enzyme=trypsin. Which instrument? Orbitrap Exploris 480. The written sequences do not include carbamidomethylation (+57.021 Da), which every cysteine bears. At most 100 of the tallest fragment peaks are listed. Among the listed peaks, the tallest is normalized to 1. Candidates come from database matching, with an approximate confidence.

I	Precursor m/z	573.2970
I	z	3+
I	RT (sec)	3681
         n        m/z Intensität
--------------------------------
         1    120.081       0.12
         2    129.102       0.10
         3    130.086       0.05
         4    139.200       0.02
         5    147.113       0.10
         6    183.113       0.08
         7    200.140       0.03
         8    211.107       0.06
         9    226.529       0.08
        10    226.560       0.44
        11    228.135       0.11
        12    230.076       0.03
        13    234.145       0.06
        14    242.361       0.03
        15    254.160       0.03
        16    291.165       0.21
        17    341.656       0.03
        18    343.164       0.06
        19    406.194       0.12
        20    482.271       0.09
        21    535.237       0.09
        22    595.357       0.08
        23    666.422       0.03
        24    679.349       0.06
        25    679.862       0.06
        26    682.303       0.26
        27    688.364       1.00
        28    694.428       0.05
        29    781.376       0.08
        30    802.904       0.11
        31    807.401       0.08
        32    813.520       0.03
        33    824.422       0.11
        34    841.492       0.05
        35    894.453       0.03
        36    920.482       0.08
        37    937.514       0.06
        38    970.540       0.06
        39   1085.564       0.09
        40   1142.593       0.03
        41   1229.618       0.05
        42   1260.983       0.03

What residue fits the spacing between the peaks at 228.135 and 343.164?
Subtraction gives 115.029, which matches the residue mass of aspartate (D) (115.027).

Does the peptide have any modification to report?
The answer is no.

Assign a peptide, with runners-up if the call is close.
LNDPRVELVFEDGSK (prob. 0.99)

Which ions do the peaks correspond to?
mz,ion
147.113,y1
234.145,y2
291.165,y3
406.194,y4
535.237,y5
682.303,y6
341.656,y6++
781.376,y7
894.453,y8
688.364,y12++
802.904,y14++
228.135,b2
343.164,b3
824.422,b7
937.514,b8
129.102,y1-H2O
130.086,y1-NH3
679.349,y12-H2O++
679.862,y12-NH3++
211.107,b2-NH3
807.401,b7-NH3
920.482,b8-NH3
200.140,a2
230.076,int(ND)
254.160,int(PR)
482.271,int(PRVE)
595.357,int(PRVEL)
694.428,int(PRVELV)
120.081,Imm-F

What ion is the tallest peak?
At m/z 688.364: y12++, corresponding to the last 12 residues (PRVELVFEDGSK), charge 2+.

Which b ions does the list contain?
b2, b3, b7 and b8.

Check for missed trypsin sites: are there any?
The enzyme failed to cut after R5, giving a count of 1.